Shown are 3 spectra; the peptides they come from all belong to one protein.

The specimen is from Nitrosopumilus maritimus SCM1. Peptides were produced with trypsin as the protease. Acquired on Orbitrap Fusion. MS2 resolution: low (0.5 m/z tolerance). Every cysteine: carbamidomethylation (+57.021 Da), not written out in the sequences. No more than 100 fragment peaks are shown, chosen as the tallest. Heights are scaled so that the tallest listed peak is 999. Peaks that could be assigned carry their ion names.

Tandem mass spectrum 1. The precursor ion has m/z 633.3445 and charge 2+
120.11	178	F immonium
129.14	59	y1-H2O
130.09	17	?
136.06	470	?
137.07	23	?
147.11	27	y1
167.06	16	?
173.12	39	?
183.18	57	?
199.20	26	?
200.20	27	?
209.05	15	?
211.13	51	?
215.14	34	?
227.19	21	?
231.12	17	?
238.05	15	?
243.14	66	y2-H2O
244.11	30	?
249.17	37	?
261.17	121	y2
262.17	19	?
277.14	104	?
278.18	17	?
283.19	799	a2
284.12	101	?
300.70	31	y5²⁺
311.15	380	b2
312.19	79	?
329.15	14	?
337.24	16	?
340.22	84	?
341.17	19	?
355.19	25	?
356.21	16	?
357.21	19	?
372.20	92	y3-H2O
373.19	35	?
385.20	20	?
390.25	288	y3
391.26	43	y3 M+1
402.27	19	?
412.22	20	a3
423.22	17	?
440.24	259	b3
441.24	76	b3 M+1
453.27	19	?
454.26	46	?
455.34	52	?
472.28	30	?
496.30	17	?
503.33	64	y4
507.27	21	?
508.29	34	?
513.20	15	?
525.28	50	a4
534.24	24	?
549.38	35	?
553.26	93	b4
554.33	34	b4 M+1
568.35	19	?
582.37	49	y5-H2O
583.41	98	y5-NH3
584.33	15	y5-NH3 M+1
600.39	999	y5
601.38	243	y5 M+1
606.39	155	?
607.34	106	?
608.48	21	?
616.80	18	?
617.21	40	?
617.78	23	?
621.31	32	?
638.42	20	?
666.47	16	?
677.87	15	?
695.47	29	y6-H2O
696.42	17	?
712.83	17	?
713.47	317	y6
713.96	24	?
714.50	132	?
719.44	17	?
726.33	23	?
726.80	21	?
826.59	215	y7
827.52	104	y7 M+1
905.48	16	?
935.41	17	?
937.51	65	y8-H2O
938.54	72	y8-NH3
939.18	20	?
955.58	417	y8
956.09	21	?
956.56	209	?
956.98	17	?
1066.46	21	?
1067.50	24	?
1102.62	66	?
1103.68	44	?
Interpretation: YFELLPIENK
Match probability: 0.99
Also possible: none found

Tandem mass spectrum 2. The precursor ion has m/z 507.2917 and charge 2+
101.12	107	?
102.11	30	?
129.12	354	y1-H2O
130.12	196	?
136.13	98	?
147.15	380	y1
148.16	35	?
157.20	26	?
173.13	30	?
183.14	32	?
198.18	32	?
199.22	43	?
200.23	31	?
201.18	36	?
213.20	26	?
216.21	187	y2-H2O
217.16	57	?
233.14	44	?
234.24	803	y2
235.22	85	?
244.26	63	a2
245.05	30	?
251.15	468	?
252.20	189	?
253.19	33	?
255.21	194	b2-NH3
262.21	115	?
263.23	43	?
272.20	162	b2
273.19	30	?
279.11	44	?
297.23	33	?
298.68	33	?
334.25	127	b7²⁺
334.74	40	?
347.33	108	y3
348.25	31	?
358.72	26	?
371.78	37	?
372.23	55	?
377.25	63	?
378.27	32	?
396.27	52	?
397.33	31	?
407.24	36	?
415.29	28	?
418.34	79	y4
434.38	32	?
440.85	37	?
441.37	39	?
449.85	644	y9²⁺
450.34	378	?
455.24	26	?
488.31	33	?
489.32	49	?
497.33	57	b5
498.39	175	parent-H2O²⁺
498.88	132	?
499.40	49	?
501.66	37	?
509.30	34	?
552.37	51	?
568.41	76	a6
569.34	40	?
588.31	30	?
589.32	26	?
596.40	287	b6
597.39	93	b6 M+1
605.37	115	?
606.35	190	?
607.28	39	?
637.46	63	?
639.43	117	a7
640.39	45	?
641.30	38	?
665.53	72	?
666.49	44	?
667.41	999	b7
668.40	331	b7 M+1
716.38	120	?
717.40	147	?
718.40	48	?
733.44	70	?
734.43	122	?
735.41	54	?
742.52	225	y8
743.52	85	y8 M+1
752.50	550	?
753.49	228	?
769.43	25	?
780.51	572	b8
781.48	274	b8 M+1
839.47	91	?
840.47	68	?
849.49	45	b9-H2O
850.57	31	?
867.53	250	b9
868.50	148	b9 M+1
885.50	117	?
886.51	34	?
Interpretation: DRPAGVAISK
Match probability: 0.99
Also possible: none found

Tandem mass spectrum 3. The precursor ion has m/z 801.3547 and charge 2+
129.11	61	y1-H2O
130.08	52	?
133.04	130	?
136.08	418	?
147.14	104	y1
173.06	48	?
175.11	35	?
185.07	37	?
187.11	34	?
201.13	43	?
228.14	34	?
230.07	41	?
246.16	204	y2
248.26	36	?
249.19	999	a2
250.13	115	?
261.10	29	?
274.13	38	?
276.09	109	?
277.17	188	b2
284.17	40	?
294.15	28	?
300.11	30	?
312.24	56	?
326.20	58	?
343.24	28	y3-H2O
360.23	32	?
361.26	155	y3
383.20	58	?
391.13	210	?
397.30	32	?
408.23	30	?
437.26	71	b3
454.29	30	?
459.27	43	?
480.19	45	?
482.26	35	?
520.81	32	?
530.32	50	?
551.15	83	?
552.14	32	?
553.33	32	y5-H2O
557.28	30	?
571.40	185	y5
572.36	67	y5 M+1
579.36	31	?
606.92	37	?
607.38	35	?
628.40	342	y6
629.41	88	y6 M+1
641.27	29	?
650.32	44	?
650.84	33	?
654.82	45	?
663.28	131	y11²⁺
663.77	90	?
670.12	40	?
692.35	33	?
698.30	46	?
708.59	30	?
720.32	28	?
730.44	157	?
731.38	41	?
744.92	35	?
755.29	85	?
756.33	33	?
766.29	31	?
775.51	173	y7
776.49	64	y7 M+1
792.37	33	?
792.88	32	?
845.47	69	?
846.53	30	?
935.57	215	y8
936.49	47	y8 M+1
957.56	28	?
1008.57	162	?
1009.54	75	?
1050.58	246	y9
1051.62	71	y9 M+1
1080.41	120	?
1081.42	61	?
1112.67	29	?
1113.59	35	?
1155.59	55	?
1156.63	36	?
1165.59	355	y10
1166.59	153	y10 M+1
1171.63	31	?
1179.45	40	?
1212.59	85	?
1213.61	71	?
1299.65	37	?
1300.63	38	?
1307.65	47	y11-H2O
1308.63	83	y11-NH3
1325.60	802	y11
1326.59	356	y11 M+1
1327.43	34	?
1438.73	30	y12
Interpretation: YICDDCFGPLDVK
Match probability: 0.99
Also possible: none found

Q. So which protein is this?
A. Threonine synthase (Nmar_1549, A9A4Z1).

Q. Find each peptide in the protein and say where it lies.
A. YICDDCFGPLDVK (21-33), YFELLPIENK (54-63), DRPAGVAISK (106-115).

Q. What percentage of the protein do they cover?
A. Sequence coverage: 33/404 residues, 8%.